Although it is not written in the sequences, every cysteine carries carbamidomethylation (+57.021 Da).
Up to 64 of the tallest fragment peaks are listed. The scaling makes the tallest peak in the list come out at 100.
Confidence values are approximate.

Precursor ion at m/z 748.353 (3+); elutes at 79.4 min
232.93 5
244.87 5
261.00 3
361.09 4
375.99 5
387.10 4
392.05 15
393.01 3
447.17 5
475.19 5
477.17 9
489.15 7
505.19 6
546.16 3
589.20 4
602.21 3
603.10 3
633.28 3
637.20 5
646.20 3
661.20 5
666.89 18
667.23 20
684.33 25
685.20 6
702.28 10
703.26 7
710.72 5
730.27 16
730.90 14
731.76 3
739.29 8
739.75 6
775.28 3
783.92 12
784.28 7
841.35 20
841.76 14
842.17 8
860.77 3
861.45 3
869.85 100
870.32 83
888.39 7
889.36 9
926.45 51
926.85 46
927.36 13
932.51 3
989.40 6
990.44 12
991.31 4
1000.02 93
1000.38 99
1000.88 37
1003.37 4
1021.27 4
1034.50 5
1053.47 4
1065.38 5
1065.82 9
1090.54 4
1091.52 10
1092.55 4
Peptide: IMFIGN(+0.98)GGSAAIASHMATDYSK
ID confidence: fair, 80%
Neutral mass: 2242.037 Da
Fragment matches: 392.05 -> b3, 393.01 -> b3 iso1, 505.19 -> b4, 667.23 -> y20+++ or y6-NH3, 684.33 -> y6, 685.20 -> y6 iso1, 783.92 -> y16++, 841.35 -> y17++, 869.85 -> y18++, 926.45 -> y19++, 932.51 -> b10-NH3, 1000.38 -> y20++, 1065.82 -> y21++

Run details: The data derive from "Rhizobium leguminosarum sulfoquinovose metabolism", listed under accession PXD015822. The sample comes from Rhizobium cf. leguminosarum. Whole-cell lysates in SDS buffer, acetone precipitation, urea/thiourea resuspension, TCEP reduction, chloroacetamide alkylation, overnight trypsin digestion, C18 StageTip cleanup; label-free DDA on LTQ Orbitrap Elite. Sample details: material: whole cell lysate; treatment: sulfoquinovose. Digest: trypsin. The instrument was LTQ Orbitrap Elite, and the fragmentation method was CID. Expect fragment mass errors of up to 0.5 m/z.